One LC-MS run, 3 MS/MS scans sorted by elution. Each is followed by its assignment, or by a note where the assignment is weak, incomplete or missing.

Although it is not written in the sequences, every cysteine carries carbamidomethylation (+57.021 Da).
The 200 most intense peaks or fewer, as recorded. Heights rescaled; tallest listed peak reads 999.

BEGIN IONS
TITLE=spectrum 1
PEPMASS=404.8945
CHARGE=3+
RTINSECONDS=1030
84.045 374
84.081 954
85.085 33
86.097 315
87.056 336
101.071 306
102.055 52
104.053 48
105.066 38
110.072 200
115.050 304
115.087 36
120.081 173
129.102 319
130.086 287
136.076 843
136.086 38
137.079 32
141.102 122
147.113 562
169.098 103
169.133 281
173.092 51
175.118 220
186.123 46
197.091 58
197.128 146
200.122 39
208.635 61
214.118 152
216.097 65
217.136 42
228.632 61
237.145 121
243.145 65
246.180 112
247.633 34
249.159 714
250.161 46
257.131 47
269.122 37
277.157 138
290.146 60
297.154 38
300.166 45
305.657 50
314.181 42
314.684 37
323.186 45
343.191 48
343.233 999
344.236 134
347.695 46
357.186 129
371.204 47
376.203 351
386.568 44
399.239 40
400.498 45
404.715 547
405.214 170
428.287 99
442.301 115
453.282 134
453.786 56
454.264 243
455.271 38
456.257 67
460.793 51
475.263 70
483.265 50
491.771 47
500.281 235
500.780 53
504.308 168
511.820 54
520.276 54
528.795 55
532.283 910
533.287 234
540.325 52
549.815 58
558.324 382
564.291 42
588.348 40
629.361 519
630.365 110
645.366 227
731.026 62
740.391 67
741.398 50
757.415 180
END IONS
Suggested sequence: VNK(+114.04)QASQPVK
Probability correct: 0.99
Close rivals: n/a
Mods: a diglycine remnant of ubiquitin on K3 | Elemental formula: C51H89N17O17 | Bonds covered: 7 of 9 | Protein match: WD repeat-containing protein 41 (Wdr41, Q3UDP0) | Species: Mus musculus | Observed mass: 1211.662 Da
Matched peaks:
84.045,imm. Q-17
84.081,imm. K-17
85.085,imm. K-17 13C
87.056,imm. N
101.071,imm. Q
129.102,y1-18
130.086,y1-17
147.113,y1
186.123,a2
197.091,b2-17
214.118,b2
228.632,b3^2
246.180,y2
343.233,y3
344.236,y3 13C
453.282,y4-18
454.264,y4-17
455.271,y4-17 13C
456.257,b3
491.771,y8-17^2
500.281,y8^2
500.780,y8^2 13C
558.324,y5
629.361,y6
630.365,y6 13C
740.391,y7-17
741.398,y7-17 13C
757.415,y7

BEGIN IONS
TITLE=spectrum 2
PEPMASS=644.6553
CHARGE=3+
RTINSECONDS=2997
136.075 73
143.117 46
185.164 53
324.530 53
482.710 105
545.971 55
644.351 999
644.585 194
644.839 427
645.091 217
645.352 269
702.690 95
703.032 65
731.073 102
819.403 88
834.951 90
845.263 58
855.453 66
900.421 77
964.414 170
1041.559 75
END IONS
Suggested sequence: LVK(+114.04)AEAEIPANWSDM(+15.99)K
Probability correct: 0.60
Close rivals: n/a
Observed mass: 1930.944 Da
Matched peaks:
185.164,a2
482.710,y8^2
855.453,b7
900.421,y8-64
964.414,y8

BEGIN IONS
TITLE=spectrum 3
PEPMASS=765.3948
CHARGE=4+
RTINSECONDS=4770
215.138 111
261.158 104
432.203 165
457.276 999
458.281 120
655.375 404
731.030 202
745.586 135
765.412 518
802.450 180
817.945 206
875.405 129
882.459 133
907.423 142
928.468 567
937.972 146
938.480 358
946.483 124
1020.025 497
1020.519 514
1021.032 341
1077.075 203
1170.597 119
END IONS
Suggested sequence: CKDYLVQIFQELTLHK(+114.04)PTQAVPCR
Probability correct: 0.90
Close rivals: n/a
Mods: a diglycine remnant of ubiquitin on K16 | Elemental formula: C135H216N38O39S2 | Bonds covered: 8 of 23 | Protein match: Kelch-like ECH-associated protein 1 (Keap1, Q9Z2X8) | Species: Mus musculus | Observed mass: 3057.550 Da
Matched peaks:
215.138,int(LT)
261.158,int(IF)
432.203,y3
817.945,y13^2
882.459,y14^2
907.423,b7
928.468,y8
937.972,y15-17^2
946.483,y15^2
1020.025,y16^2
1020.519,y16^2 13C
1170.597,y9

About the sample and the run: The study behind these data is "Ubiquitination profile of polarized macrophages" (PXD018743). The sample was prepared from Mus musculus. The study profiles protein ubiquitination in mouse macrophages polarized by different stimuli. Macrophages treated with PBS (control), LPS (pro-inflammatory) or IL-4 (alternative stimulation) were subjected to ubiquitin-remnant (K-ε-GG) peptide enrichment and label-free LC-MS/MS, one run per condition. Enzyme used for proteolysis: trypsin. Instrument used: Q Exactive. Fragmentation used: HCD.